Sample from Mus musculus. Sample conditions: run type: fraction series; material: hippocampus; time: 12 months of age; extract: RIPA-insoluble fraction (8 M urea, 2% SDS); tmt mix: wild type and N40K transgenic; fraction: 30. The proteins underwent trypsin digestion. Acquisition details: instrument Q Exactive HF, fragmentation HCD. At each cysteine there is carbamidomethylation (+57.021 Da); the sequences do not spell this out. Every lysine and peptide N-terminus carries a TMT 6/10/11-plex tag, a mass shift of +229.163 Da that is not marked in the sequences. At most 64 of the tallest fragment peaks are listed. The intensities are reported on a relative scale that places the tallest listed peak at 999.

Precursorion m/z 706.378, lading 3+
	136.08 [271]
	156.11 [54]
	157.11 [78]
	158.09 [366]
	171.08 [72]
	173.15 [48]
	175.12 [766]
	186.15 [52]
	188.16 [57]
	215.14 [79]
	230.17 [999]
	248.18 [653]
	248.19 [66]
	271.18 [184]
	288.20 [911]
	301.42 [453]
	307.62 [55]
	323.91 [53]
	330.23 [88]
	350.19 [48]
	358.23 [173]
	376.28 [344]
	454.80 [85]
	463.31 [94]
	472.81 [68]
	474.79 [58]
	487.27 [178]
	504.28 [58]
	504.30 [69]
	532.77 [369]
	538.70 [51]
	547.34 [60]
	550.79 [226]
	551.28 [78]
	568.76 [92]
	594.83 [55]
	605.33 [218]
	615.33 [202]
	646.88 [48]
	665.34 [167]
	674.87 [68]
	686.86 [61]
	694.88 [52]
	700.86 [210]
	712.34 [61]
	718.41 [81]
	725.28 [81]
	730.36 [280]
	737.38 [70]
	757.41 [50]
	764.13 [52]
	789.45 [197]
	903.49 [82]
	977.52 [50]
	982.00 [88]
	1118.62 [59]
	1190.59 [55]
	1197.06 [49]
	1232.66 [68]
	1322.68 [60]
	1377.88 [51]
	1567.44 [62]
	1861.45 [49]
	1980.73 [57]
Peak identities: 175.12 y1 +R, 288.20 y2 +L, 504.28 y4 +SE, 605.33 y5 +T, 718.41 y6 +L, 789.45 y7 +A, 903.49 y8 +N, 358.23 b1 +Q, 487.27 b2 +E, 615.33 b3 +Q, 730.36 b4 +D, 551.28 b7(2+) +RNT, 157.11 y1-H2O, 158.09 y1-NH3, 271.18 y2-NH3, 712.34 b4-H2O, 330.23 a1, 230.17 tag ion
Match: QEQDRNTLNALTSELR [99%]
Mods: only the fixed ones
Chemical formula: C84[13C]4H150N27[15N]O32
Backbone bonds with an ion: 12 of 15
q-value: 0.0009
Protein's organism: Mus musculus
Observed mass: 2116.112 Da